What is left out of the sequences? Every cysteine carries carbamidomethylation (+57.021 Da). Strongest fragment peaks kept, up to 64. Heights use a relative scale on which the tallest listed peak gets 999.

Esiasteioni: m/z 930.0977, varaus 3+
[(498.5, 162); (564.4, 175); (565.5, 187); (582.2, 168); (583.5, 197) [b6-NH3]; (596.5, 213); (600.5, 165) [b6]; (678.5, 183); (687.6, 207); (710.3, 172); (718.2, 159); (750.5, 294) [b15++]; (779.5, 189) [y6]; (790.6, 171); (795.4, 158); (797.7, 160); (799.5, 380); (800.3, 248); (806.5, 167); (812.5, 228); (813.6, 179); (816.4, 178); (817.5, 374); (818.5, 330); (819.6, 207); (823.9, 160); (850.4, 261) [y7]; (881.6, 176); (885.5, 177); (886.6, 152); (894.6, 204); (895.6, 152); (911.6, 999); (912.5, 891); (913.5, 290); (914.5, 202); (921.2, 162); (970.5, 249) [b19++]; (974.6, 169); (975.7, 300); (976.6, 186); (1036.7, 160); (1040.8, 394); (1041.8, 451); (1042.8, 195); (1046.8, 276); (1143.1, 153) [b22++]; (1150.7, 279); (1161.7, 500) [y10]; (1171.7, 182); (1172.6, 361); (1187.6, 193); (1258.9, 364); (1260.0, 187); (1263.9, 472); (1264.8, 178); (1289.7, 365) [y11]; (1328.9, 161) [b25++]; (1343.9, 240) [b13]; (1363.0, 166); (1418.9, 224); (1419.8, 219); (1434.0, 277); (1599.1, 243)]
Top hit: FVPQGAAGWNTTLGVQPTIADCPNCN
Assignment confidence: 0.90
Next best: nothing close
Elemental formula: C120H182N34O39S2
Mass error: -1.2 ppm
Intensity explained: 17%
Backbone bonds with an ion: 8 of 25
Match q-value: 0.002
Peptide ends: one end was not made by the enzyme
Order not shown by the fragments: F1-A6, A7-L13, G14-V15, P17-I19, D21-C22, P23-C25

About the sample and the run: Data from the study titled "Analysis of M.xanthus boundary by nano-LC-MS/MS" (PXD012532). Biological source: Myxococcus xanthus DK 1622. Proteomics of Myxococcus xanthus colony boundaries formed between wild-type DK1622 and the incompatible immunity mutant ΔMXAN_0049 on agar plates. Cells from the boundary zone are compared with cells from non-boundary interaction zones (DK1622 against DK1622 and ΔMXAN_0049 against ΔMXAN_0049), with three biological replicates each. Experimental condition: strain: DK1622; material: colony cells from interaction zone; medium: CTT agar (1.5%); pairing: wild type with wild type (non-boundary); genotype: wild type. The proteins had been digested by trypsin. Precursors were fragmented using CID; instrument: LTQ Orbitrap Velos. Fragment masses are of low resolution, good to about 0.5 m/z.